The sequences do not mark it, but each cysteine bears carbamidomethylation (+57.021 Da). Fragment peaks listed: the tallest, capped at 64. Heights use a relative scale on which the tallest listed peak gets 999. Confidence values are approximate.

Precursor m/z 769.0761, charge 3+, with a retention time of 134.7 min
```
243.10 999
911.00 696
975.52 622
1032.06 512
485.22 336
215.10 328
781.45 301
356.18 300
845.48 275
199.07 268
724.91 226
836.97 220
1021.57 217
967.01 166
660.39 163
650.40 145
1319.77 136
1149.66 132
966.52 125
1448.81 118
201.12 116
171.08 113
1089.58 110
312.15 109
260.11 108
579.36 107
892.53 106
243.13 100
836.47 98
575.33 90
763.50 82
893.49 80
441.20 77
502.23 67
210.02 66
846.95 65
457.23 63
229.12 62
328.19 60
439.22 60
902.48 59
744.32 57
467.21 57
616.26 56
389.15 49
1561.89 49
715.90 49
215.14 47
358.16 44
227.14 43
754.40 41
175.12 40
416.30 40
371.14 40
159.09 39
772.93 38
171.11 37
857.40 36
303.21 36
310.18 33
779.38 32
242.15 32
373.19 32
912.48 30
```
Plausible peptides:
* (+26)-TDLEMQIEGLKEELAYLRK (leaning)
Neutral mass: 2304.206 Da
Explained peaks: 171.11: int GL, 201.12: int DL-28, 215.10: a(2), 229.12: int DL, 242.15: int QI, 243.10: b(2), 243.13: int LE, 260.11: int MQ, 303.21: y(2), 328.19: a(3), 356.18: b(3), 358.16: int DLE, 371.14: int EMQ-18, 373.19: int MQI, 389.15: int EMQ, 416.30: y(3), 457.23: a(4), 467.21: b(4)-18, 485.22: b(4), 502.23: int LEMQ, 575.33: y(9)(2+), 579.36: y(4), 616.26: b(5), 650.40: y(5), 660.39: y(11)(2+), 715.90: y(12)-18(2+), 724.91: y(12)(2+), 744.32: b(6), 781.45: y(13)(2+), 836.47: y(14)-18(2+), 836.97: y(14)-17(2+), 845.48: y(14)(2+), 857.40: b(7), 892.53: y(7), 902.48: y(15)-17(2+), 911.00: y(15)(2+), 966.52: y(16)-18(2+), 967.01: y(16)-17(2+), 975.52: y(16)(2+), 1021.57: y(8), 1032.06: y(17)(2+), 1089.58: y(18)(2+), 1149.66: y(9), 1319.77: y(11), 1448.81: y(12), 1561.89: y(13)

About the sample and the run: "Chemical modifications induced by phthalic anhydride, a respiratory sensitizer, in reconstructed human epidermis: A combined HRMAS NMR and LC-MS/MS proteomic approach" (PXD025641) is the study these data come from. Organism: Homo sapiens. Proteins precipitated with ammonium acetate in methanol, reduced with DTT, alkylated with iodoacetamide, trypsin digested; C18 nanoLC (160 min gradient), Orbitrap with HCD fragmentation, data-dependent MS/MS. Sample details: material: reconstructed human epidermis. Protease for the digest: trypsin. MS used: Q Exactive HF.